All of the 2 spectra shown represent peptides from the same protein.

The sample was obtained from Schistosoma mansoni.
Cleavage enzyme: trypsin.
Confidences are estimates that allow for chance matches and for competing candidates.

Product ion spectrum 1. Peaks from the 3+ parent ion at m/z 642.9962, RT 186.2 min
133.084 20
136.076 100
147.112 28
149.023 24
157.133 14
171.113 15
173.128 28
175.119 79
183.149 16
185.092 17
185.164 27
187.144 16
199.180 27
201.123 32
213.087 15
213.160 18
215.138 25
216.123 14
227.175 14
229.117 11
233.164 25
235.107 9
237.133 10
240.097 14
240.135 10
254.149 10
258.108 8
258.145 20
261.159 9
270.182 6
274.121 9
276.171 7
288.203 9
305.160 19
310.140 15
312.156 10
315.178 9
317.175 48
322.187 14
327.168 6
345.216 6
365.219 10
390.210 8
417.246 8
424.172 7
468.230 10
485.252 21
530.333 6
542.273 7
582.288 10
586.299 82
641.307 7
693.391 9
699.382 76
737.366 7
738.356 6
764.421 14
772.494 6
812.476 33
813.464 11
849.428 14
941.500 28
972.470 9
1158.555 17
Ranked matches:
1. FKNPPDWTEILTYFR [99%]
Fragment matches: 175.119 (y1), 322.187 (y2), 485.252 (y3), 586.299 (y4), 699.382 (y5), 812.476 (y6), 941.500 (y7), 276.171 (b2), 390.210 (b3), 305.160 (y2-NH3), 468.230 (y3-NH3), 310.140 (internal PPD), 136.076 (immonium Y)

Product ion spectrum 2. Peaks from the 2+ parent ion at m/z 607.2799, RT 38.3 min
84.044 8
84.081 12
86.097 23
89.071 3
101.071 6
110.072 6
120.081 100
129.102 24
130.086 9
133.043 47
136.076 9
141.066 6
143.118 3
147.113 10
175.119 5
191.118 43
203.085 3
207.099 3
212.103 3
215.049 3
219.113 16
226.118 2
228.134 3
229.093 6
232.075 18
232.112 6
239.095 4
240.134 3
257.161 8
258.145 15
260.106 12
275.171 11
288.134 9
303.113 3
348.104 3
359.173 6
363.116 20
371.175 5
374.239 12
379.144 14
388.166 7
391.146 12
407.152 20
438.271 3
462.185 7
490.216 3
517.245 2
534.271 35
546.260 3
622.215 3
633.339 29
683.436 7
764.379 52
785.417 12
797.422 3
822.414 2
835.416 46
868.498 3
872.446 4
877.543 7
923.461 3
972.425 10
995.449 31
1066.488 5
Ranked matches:
1. FAC[Carbamidomethyl]AMVC[Carbamidomethyl]VQK [99%]
Fragment matches: 147.113 (y1), 275.171 (y2), 374.239 (y3), 534.271 (y4), 633.339 (y5), 764.379 (y6), 835.416 (y7), 995.449 (y8), 1066.488 (y9), 219.113 (b2), 379.144 (b3), 129.102 (y1-H2O), 130.086 (y1-NH3), 257.161 (y2-H2O), 258.145 (y2-NH3), 517.245 (y4-NH3), 191.118 (a2), 203.085 (internal AM), 228.134 (internal VQ), 232.075 (internal AC[Carbamidomethyl]), 232.112 (internal VC[Carbamidomethyl]-CO), 260.106 (internal VC[Carbamidomethyl]), 303.113 (internal AC[Carbamidomethyl]A), 359.173 (internal VC[Carbamidomethyl]V), 363.116 (internal C[Carbamidomethyl]AM), 388.166 (internal C[Carbamidomethyl]VQ), 391.146 (internal MVC[Carbamidomethyl]), 462.185 (internal C[Carbamidomethyl]AMV), 490.216 (internal MVC[Carbamidomethyl]V), 84.044 (immonium Q-NH3), 84.081 (immonium K-NH3), 101.071 (immonium Q), 120.081 (immonium F), 133.043 (immonium C(cam))

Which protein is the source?
ATP-binding cassette, sub-family E (Oabp),member, putative (A0A3Q0KKN9).

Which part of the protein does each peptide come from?
FKNPPDWTEILTYFR (139-153), FACAMVCVQK (230-239).

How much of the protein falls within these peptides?
25 of the 604 residues, or 4%.